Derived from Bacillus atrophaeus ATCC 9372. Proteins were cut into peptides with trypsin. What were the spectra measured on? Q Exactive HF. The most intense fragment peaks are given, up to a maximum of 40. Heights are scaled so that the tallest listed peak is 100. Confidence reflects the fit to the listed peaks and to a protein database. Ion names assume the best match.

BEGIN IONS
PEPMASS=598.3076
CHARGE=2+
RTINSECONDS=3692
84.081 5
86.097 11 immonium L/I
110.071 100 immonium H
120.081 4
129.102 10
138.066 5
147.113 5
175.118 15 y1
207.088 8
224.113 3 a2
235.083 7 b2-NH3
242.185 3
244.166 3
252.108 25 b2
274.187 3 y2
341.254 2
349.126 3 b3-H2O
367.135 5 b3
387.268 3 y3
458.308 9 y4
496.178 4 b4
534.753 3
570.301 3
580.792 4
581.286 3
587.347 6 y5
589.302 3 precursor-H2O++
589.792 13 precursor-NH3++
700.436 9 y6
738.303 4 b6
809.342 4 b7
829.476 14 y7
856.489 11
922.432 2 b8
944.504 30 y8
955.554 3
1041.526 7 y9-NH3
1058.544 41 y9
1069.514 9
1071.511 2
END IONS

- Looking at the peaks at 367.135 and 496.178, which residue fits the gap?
  With a residue mass of 129.043, glutamate (E) matches the gap of 129.043.

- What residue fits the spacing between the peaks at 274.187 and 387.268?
  The spacing comes out at 113.081. That corresponds to leucine or isoleucine (L/I), residue mass 113.084.

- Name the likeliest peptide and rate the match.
    HNDELEALVR (high, 99%)